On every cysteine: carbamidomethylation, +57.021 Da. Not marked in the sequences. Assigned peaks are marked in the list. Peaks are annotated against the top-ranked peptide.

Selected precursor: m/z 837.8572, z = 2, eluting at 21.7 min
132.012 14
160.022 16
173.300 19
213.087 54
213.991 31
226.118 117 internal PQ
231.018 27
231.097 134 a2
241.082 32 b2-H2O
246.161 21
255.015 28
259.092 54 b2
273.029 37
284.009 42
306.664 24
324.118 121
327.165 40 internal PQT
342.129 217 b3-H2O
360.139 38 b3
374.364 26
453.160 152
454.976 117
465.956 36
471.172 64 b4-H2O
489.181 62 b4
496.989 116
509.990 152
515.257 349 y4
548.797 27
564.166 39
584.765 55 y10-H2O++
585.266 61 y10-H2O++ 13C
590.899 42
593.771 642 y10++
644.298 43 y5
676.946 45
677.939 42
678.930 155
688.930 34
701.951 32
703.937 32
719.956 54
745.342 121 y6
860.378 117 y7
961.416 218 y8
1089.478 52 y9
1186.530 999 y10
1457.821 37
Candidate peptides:
1. EETEPQTDTEPNER, 99%
Mods: none; Calculated mass: 1673.7017 Da; Precursor mass error: -1.1 ppm; Explained intensity: 68%; Cleavages seen: 9 of 13; From protein: Thioredoxin domain-containing protein 3 (NME8, Q8N427); Taxon: Homo sapiens; Measured neutral mass: 1673.700 Da

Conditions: Sample: Homo sapiens. Fragmentation used: HCD.